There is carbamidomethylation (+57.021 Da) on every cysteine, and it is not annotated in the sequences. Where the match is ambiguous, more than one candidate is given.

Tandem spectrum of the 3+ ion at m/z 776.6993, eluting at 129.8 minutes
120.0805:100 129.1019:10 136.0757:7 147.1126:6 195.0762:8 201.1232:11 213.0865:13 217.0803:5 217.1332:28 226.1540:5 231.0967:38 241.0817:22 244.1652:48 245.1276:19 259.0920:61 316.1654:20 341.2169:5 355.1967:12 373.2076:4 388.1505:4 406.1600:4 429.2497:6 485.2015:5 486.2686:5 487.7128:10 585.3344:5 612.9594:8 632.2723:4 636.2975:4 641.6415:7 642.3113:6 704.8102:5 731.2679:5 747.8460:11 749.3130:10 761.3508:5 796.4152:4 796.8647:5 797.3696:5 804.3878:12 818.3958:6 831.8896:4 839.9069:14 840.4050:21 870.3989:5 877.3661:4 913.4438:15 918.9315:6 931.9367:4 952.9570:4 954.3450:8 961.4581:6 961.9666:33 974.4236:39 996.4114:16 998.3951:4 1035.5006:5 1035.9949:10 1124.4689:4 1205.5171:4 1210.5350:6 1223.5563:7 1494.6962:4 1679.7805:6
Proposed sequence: not identified
Neutral mass: 2327.076 Da

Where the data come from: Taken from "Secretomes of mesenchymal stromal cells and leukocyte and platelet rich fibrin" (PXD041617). Sampled organism(s): Homo sapiens. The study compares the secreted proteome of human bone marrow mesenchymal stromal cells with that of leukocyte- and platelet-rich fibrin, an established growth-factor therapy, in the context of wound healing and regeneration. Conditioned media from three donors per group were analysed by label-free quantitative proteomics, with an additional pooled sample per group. Sample details: material: L-PRF conditioned medium; extract: conditioned medium, 3 kDa ultrafiltration. Enzyme: trypsin. Fragment spectra were generated by HCD and measured on LTQ Orbitrap Elite.